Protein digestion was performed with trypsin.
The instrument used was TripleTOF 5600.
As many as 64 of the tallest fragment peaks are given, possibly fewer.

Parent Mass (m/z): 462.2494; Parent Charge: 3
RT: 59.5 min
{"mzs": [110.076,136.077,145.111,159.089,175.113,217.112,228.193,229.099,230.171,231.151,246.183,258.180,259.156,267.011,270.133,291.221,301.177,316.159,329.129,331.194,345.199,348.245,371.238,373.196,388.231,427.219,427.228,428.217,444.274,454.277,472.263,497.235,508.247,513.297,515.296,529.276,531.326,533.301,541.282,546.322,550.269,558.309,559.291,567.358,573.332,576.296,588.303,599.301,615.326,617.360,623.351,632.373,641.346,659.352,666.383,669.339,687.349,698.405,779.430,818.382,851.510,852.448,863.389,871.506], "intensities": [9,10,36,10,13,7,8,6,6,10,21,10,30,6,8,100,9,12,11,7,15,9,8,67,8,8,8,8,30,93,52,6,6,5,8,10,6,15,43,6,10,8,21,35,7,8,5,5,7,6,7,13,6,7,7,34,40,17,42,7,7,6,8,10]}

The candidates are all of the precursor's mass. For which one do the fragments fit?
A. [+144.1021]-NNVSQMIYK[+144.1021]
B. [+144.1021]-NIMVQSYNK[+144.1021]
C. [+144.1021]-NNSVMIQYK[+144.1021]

Answer: A, [+144.1021]-NNVSQMIYK[+144.1021].

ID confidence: 0.99
Fragment ions: 454.277 [y2], 373.196 [b2], 472.263 [b3], 541.282 [b4-18], 687.349 [b5], 567.358 [y3], 669.339 [b5-18], 444.274 [a3], 259.156 [b1], 559.291 [b4], 698.405 [y4], 345.199 [a2], 136.077 [imm. Y], 818.382 [b6]